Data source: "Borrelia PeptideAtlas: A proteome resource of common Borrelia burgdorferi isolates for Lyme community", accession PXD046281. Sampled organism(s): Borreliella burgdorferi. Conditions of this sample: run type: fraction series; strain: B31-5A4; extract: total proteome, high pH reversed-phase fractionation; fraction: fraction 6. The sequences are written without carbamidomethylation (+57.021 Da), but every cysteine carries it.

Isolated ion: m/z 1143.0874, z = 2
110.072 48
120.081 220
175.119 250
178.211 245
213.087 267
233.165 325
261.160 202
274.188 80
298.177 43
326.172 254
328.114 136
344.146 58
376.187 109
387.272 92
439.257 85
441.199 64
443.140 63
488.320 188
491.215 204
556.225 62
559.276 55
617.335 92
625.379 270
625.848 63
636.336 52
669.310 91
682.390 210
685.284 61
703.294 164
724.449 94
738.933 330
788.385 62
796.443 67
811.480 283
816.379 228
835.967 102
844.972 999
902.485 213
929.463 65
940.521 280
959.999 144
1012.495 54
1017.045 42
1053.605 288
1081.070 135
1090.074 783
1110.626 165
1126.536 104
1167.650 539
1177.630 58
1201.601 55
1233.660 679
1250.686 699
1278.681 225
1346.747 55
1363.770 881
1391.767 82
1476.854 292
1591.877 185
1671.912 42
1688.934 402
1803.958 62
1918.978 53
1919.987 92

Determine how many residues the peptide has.
The peptide has 20 residues.

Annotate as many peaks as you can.
175.119 (y(1)), 274.188 (y(2)), 387.272 (y(3)), 488.320 (y(4)), 625.379 (y(5)), 724.449 (y(6)), 811.480 (y(7)), 940.521 (y(8)), 1053.605 (y(9)), 1110.626 (y(10)), 1167.650 (y(11)), 1250.686 (y(12)-CH4SO), 1363.770 (y(13)-CH4SO), 1476.854 (y(14)-CH4SO), 1591.877 (y(15)-CH4SO), 1688.934 (y(16)-CH4SO), 1803.958 (y(17)-CH4SO), 1918.978 (y(18)-CH4SO), 326.172 (int PDL), 328.114 (int DDP), 344.146 (int LDD), 439.257 (int PDLI), 441.199 (int LDDP), 443.140 (int DDPD), 110.072 (imm(H)), 120.081 (imm(F)), 1919.987 (y(18)-CH4SO M+1)

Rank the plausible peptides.
[+42.0106]-FLDDPDLIM[+15.9949]GGIESVHTLVR
Probability: 90%
Not ruled out: none in contention

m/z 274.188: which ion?
At m/z 274.188 the ion is y(2), which denotes the last 2 residues (VR), charge 1+.

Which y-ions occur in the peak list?
y1, y2, y3, y4, y5, y6, y7, y8, y9, y10 and y11.